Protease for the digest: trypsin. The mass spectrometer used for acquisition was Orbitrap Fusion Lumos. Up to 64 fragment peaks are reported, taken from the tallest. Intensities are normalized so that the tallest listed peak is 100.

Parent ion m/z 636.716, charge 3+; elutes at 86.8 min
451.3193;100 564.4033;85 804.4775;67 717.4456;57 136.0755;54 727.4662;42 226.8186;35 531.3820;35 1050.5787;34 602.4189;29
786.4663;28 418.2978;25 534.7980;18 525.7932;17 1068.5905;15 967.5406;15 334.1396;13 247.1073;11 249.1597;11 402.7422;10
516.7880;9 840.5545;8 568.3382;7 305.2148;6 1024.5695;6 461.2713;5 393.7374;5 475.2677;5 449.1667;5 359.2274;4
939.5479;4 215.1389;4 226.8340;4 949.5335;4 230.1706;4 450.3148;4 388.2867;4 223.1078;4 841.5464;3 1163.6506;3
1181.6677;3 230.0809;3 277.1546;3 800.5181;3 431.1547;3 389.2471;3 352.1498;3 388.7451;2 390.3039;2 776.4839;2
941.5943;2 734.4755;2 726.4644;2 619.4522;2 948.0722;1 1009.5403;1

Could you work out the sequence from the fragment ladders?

Precursor m/z = 636.716, charge = 3+, neutral mass = 1907.126 Da.

The y series is read from the C-terminus and starts from water plus a proton (19.018):
y1 451.3193: +432.3015 = K(+304.21)
y2 564.4033: +113.0840 = L/I
y3 727.4662: +163.0629 = Y
y4 840.5545: +113.0883 = L/I
y5 941.5943: +101.0398 = T
Gap between the last y ion and the whole peptide (MH+): 966.54 = a gap (residues unknown)

b series, N-terminal residue first, counted from a proton (1.007):
b1 418.2978: +417.2905 = L/I with the terminal +304.21
b2 531.3820: +113.0842 = L/I
b3 602.4189: +71.0369 = A
b4 717.4456: +115.0267 = D
b5 804.4775: +87.0319 = S
b6 967.5406: +163.0631 = Y
b7 1068.5905: +101.0499 = T
b8 1181.6677: +113.0772 = L/I
Gap from the last b ion to MH+ - H2O: 708.46 = a gap (residues unknown)

Matched to (+304.21)-LLADSYTLYLK(+304.21), 1907.126 Da calc. These steps cannot tell L from I.

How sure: 99%
Explained peaks: 136.0755 imm(Y), 215.1389 int(TL), 249.1597 int(LY-CO), 277.1546 int(LY), 305.2148 intact tag, 334.1396 int(SYT-H2O), 352.1498 int(SYT), 390.3039 a1, 418.2978 b1, 451.3193 y1, 531.3820 b2, 564.4033 y2, 602.4189 b3, 717.4456 b4, 727.4662 y3, 776.4839 a5, 786.4663 b5-H2O, 804.4775 b5, 840.5545 y4, 939.5479 a6, 941.5943 y5, 949.5335 b6-H2O, 967.5406 b6, 1050.5787 b7-H2O, 1068.5905 b7, 1181.6677 b8